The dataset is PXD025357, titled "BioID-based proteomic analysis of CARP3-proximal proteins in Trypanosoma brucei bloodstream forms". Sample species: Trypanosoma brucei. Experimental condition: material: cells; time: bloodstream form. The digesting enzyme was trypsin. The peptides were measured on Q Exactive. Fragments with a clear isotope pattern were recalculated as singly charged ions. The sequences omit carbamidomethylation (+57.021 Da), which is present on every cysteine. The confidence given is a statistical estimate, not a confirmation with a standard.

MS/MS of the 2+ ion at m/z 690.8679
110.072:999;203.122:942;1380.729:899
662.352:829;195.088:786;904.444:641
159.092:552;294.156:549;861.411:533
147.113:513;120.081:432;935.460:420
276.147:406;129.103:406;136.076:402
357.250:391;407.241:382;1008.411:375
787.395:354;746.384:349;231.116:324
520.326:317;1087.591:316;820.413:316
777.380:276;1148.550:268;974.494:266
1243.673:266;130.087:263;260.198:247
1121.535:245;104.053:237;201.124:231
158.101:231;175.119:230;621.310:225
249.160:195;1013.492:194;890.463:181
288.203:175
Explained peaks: 110.072 is Imm-H, 129.103 is y1-H2O, 130.087 is y1-NH3, 147.113 is y1, 159.092 is Imm-W, 195.088 is b2, 260.198 is y2, 276.147 is b3-H2O, 294.156 is b3, 407.241 is b4, 520.326 is b5, 746.384 is y6, 861.411 is y7, 935.460 is b9, 974.494 is y8, 1121.535 is b10, 1243.673 is y11, 1380.729 is precursor
Call: HGVLLN[Deamidated]GENWLK
Confidence: 98%
Mods: deamidation on N6 | Calculated monoisotopic mass: 1379.7197 Da | Matched intensity: 52% | Backbone bonds with an ion: 9 of 11 | Species: Trypanosoma brucei | Residues whose order the peaks leave open: G7-N9